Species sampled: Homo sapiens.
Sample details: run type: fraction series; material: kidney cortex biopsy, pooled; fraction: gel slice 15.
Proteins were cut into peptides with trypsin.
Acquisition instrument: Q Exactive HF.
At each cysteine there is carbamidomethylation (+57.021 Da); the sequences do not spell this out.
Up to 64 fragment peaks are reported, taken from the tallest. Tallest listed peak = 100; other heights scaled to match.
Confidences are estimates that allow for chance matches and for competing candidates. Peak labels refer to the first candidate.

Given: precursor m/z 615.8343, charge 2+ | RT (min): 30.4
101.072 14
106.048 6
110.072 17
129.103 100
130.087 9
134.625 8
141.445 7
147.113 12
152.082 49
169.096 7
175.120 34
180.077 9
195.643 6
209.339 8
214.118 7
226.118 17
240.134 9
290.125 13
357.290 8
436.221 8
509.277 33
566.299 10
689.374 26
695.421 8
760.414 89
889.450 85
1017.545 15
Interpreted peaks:
175.120	y1 +R
689.374	y6
760.414	y7 +A
889.450	y8 +E
1017.545	y9 +K
509.277	y9++
566.299	y10++ +N
214.118	b2 +VN
436.221	y8-H2O++
Top hit: VNKEACLAGLR
Confidence: high
Chemical formula: C51H91N17O16S; Theoretical neutral mass: 1229.6550 Da; Matched intensity: 50%; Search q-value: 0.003; Protein match: Geranylgeranyl transferase type-1 subunit beta (PGGT1B, P53609); Organism: Homo sapiens